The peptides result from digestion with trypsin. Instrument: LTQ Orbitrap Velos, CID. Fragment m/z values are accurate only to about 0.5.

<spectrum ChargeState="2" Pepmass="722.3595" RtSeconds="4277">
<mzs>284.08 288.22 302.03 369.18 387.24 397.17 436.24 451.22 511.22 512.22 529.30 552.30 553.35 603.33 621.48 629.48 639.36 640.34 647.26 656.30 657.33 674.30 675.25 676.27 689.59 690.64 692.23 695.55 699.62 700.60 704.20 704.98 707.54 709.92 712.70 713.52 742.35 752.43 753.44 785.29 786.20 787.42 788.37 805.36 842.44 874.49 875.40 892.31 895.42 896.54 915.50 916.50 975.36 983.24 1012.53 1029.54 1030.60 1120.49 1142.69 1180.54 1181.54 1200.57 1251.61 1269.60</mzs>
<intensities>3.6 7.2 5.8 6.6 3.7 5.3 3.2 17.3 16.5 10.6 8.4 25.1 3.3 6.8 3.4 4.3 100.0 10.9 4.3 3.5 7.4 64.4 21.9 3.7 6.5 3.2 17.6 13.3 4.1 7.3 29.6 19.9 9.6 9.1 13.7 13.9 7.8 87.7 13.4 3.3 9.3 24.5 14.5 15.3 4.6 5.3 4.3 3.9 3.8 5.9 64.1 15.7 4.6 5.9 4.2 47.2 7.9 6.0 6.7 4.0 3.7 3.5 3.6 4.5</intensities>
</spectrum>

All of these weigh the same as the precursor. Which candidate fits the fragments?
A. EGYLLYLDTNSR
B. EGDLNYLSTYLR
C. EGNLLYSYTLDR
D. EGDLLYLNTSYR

Choice B, EGDLNYLSTYLR. b and y ions matched to peaks: 3 for A, 15 for B, 4 for C and 8 for D.

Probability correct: 99%
Annotated peaks:
mz,ion
284.08,b3-18
288.22,y2
302.03,b3
387.24,a4
397.17,b4-18
451.22,y3
511.22,b5-18
529.30,b5
552.30,y4
553.35,y4 iso1
629.48,y10(2+)
639.36,y5
640.34,y5 iso1
674.30,b6-18
692.23,b6
713.52,precursor-18(2+)
752.43,y6
753.44,y6 iso1
787.42,b7-18
805.36,b7
874.49,b8-18
892.31,b8
915.50,y7
916.50,y7 iso1
975.36,b9-18
1012.53,y8-17
1029.54,y8
1030.60,y8 iso1
1142.69,y9
1251.61,b11-18
1269.60,b11